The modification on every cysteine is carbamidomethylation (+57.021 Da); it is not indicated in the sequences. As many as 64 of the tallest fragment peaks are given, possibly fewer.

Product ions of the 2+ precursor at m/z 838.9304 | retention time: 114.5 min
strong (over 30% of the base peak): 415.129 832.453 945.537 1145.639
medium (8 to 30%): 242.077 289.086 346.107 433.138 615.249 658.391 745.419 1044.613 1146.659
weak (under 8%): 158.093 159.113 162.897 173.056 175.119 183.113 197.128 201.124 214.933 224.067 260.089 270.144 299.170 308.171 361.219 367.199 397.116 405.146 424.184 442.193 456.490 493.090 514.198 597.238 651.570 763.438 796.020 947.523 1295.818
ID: [Acetyl]-MDGSVTVLSSPTVSVR, near certain
PTMs: acetylation on the N-terminus
Calculated mass: 1675.8451 Da
Matched intensity: 74%
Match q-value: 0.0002
Precursor neutral mass: 1675.846 Da
Stretches of unproven order: M1-D2, V5-T6, P11-V13, S14-V15
What each peak is: y1-NH3 = 158.093, internal DG = 173.056, y1 = 175.119, internal VT-H2O = 183.113, internal VT = 201.124, internal DGS-H2O = 242.077, internal DGS = 260.089, b2 = 289.086, b3 = 346.107, y3 = 361.219, a4 = 405.146, b4-H2O = 415.129, b4 = 433.138, b5-H2O = 514.198, b6-H2O = 615.249, y6 = 658.391, y7 = 745.419, y8 = 832.453, y9 = 945.537, y10 = 1044.613

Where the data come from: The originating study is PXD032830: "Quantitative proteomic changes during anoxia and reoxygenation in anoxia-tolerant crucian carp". Recorded for this sample: organism: Carassius carassius. For digestion, trypsin was used. The spectra were recorded on Q Exactive.